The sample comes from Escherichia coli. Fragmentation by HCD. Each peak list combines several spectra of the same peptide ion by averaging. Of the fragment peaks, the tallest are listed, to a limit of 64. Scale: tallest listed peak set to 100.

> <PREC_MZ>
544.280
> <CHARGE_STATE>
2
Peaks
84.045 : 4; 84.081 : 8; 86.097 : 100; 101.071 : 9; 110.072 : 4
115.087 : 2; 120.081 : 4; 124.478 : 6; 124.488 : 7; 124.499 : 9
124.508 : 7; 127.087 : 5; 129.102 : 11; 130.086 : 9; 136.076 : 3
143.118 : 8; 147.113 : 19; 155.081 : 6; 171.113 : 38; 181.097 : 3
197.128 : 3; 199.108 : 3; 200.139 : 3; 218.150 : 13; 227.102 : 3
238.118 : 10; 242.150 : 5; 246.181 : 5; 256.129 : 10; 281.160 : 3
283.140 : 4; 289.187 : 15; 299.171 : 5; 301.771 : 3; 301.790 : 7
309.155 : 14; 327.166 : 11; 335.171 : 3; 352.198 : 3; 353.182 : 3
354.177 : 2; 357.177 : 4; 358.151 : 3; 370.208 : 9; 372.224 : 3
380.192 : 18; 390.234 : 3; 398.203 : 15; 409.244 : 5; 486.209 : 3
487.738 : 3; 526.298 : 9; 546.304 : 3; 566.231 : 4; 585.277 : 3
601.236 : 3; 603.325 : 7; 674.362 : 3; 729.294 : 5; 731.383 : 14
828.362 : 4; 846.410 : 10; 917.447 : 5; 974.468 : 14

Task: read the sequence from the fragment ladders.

The 2+ precursor ion, m/z 544.280, has neutral mass 1086.545 Da.

y ladder from the C-terminus, baseline water + proton = 19.018:
y1 147.113: +128.095 = K
y2 246.181: +99.068 = V
y3 409.244: +163.063 = Y
y4 546.304: +137.060 = H
y5 603.325: +57.021 = G
y6 674.362: +71.037 = A
y7 731.383: +57.021 = G
y8 846.410: +115.027 = D
y9 917.447: +71.037 = A
y10 974.468: +57.021 = G
Final y -> MH+: 113.08 = L/I

b ladder, read from the N-terminal end, beginning with a proton (1.007):
b2 171.113: +170.106 = possibly A + V, or G + L/I
b3 242.150: +71.037 = A
b4 357.177: +115.027 = D

matched_peptide = IGADGAGHYVK; calculated_mass = 1086.546 Da. Telling L from I takes more than these masses.

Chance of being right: 99%
Peaks accounted for: [(84.08, "immonium K-NH3"), (86.10, "immonium L/I"), (110.07, "immonium H"), (129.10, "y1-H2O+"), (130.09, "y1-NH3+"), (136.08, "immonium Y"), (143.12, "a2+"), (147.11, "y1+"), (171.11, "b2+"), (242.15, "b3+"), (246.18, "y2+"), (357.18, "b4+"), (358.15, "internal GHY"), (409.24, "y3+"), (487.74, "y10++"), (546.30, "y4+"), (603.33, "y5+"), (674.36, "y6+"), (731.38, "y7+"), (846.41, "y8+"), (917.45, "y9+"), (974.47, "y10+")]